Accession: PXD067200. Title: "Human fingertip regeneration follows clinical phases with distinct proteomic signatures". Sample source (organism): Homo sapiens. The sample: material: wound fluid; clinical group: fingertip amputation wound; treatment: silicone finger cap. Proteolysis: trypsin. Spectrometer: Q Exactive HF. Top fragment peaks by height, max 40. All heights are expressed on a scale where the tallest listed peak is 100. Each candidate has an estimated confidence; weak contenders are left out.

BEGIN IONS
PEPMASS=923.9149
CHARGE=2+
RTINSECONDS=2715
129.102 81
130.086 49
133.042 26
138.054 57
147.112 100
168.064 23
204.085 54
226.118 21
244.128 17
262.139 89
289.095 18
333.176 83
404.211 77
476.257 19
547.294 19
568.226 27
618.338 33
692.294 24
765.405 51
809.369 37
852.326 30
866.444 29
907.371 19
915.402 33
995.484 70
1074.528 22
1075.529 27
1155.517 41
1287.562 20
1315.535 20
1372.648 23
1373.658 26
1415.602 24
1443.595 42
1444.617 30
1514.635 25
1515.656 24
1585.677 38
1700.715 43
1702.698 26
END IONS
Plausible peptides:
- RYK[Formyl]AAFTEC[Carbamidomethyl]C[Carbamidomethyl]QAADK | 0.90
Chemical formula: C77H119N23O26S2
Mass error: +0.8 ppm
From protein: Albumin (ALB, P02768)
Position in protein: 184-198
Organism: Homo sapiens
Neutral mass: 1845.815 Da
Peak identities:
ion	m/z
y(1)	147.112
y(2)	262.139
y(3)	333.176
y(1)-H2O	129.102
y(4)	404.211
b(8)	995.484
b(6)	765.405
y(1)-NH3	130.086
b(14)	1700.715
b(11)	1443.595
b(9)	1155.517
b(13)	1585.677
b(5)	618.338
precursor-NH3++	915.402
y(7)	852.326
b(7)	866.444
C(cam) immonium	133.042
b(12)	1514.635
a(11)	1415.602
y(6)	692.294
b(10)	1315.535
b(3)	476.257
b(4)	547.294
int(C[Carbamidomethyl]Q)	289.095
y(2)-H2O	244.128